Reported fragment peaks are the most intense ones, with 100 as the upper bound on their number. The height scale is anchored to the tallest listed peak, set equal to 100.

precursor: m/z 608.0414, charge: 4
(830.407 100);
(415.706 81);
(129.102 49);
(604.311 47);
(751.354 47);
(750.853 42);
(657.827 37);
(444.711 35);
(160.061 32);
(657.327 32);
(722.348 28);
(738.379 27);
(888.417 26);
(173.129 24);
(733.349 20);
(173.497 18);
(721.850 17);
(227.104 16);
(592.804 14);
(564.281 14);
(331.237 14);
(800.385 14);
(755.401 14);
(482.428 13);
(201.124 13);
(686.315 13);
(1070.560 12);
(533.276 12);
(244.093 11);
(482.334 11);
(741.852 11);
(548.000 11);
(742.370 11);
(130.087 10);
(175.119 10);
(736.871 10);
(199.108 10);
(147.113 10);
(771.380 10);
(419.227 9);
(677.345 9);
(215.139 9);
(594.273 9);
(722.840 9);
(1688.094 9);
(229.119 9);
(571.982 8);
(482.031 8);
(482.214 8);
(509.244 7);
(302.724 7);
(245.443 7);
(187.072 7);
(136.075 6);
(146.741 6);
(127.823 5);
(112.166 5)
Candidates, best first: not identified
Precursor neutral mass: 2428.136 Da

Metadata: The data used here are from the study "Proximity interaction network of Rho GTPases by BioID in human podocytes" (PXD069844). The sample under study is from Homo sapiens. Conditions of this sample: material: immortalized podocytes, streptavidin pulldown; treatment: BioID bait Rac1; genotype: wild type. Digestion protease: trypsin. The mass spectrometer used for acquisition was Orbitrap Fusion.